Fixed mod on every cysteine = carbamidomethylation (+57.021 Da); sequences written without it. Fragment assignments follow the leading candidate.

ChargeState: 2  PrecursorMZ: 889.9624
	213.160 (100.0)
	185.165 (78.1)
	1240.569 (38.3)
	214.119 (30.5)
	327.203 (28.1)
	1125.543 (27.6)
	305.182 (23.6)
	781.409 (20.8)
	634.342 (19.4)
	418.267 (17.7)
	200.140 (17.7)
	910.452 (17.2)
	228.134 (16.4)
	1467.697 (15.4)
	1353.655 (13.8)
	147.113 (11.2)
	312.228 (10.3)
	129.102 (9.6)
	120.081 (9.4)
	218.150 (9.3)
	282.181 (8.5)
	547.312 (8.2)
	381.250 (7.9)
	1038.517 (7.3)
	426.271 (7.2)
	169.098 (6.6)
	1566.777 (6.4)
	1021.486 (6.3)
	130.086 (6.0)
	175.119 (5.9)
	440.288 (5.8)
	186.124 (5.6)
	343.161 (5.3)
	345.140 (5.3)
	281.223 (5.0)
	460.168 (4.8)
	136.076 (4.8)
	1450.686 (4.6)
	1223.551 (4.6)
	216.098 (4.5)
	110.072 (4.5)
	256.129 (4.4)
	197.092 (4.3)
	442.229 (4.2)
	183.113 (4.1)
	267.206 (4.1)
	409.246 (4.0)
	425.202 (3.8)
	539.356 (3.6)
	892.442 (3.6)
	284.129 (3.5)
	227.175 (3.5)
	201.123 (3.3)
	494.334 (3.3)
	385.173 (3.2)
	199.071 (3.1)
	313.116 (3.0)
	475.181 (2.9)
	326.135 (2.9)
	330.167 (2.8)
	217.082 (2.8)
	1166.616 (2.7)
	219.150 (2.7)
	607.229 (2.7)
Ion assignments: y1 147.113 | y2 218.150 | y3 305.182 | y4 418.267 | y5 547.312 | y6 634.342 | y7 781.409 | y8 910.452 | y9 1038.517 | y10 1125.543 | y11 1240.569 | y12 1353.655 | y13 1467.697 | y14 1566.777 | b2 213.160 | b3 312.228 | b4 426.271 | b5 539.356 | y1-18 129.102 | y1-17 130.086 | y2-18 200.140 | y2-17 201.123 | y8-18 892.442 | y9-17 1021.486 | y11-17 1223.551 | b4-17 409.246 | a2 185.165 | int VN-28 186.124 | int SE-18 199.071 | int VN 214.119 | int SQ 216.098 | int SE 217.082 | int NL 228.134 | int LVN 327.203 | int SEL 330.167 | int NLD 343.161 | int SQE 345.140 | int LVNL 440.288 | int VNLD 442.229 | int DSQE 460.168 | imm(F) 120.081
Best candidate: VLVNLDSQEFSELSAK
Estimated probability: 99%
Precursor mass error: +0.3 ppm; Explained intensity: 86%; Bond coverage: 14 of 15

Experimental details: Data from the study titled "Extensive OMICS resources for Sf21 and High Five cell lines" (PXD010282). Organisms in this study: Spodoptera frugiperda and Trichoplusia ni. Proteins were proteolysed with trypsin. Charge deconvolution was applied to those fragments whose charge was readable.